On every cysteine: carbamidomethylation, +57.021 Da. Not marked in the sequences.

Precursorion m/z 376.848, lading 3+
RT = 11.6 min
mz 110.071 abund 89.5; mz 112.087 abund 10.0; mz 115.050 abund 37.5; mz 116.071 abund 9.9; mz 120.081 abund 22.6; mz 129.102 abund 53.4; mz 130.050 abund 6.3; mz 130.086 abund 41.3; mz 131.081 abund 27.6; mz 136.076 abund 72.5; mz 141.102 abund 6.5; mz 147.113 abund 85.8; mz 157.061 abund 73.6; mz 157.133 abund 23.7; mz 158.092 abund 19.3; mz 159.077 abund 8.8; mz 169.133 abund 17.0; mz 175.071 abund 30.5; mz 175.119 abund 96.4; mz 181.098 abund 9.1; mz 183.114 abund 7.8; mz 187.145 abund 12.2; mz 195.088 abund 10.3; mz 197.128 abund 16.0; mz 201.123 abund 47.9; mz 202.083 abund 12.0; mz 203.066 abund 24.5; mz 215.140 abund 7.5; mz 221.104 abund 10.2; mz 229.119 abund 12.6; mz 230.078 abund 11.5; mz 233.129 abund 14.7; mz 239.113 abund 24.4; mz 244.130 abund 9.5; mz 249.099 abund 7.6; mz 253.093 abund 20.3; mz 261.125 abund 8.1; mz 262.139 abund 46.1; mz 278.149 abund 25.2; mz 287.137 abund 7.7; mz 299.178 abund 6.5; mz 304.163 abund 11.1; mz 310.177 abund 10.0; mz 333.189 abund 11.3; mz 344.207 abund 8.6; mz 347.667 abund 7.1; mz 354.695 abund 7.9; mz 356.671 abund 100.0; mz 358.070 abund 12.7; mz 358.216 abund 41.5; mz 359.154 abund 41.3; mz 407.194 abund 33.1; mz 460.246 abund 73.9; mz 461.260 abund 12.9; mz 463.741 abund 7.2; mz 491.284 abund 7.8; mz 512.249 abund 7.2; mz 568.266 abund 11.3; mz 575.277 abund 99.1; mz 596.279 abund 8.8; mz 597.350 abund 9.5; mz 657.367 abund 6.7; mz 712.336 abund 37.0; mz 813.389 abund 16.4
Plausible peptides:
1. SDLTHDGVER 99%
Modifications: none
Elemental formula: C45H73N15O19
Monoisotopic mass: 1127.5207 Da
Bonds covered: 7 of 9
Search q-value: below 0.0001
Fragment assignments: 356.67: y6 2+; 575.28: y5; 175.12: y1; 110.07: imm H; 460.25: y4; 712.34: y6; 407.19: y7 2+; 175.07: a2; 203.07: b2; 158.09: y1-NH3; 813.39: y7; 304.16: y2; 112.09: imm R-NH3; 287.14: y2-NH3; 512.25: y9-H2O 2+; 463.74: y8 2+; 347.67: y6-H2O 2+

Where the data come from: Enzyme used for proteolysis: trypsin. Fragmentation by HCD; spectra measured on Q Exactive.